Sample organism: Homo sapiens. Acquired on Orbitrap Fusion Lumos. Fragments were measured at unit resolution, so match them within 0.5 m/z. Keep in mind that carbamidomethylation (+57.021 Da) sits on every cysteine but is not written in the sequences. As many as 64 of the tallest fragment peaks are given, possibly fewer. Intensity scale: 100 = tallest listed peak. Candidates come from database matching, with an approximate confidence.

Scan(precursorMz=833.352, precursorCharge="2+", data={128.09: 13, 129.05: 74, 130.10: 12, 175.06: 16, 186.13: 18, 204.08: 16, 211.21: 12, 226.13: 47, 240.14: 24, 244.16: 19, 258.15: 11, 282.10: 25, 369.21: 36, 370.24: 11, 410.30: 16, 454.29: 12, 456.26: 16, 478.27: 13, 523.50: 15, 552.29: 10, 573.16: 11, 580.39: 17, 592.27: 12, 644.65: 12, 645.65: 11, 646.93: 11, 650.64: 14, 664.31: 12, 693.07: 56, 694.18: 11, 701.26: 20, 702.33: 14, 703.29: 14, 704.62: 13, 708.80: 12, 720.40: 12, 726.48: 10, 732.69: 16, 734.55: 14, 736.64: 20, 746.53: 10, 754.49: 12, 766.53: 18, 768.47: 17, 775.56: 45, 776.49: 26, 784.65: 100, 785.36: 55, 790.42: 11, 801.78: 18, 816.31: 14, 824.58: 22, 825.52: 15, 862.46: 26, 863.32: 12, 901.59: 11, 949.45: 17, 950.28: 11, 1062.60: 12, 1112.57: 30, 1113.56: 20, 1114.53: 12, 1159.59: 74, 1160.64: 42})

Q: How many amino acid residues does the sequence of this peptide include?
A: Its length is 15 residues.

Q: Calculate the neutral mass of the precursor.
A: It comes to 1664.689 Da, via (m/z − 1.00728) × 2.

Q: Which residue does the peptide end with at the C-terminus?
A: It is arginine (R).

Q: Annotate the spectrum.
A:
y1	175.06
b2-H2O	240.14
b2	258.15
y3	369.21
b4-H3PO4	456.26
y6	701.26
precursor-H3PO4++	784.65
precursor-H2O++	824.58
y8	901.59
y11	1112.57
y11 13C	1113.56

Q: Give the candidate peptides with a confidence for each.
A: EKES[Phospho]PGGAEACTPPR - 99%

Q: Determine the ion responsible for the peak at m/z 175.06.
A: Identity of m/z 175.06: y1 - the last residue (R), charge 1+.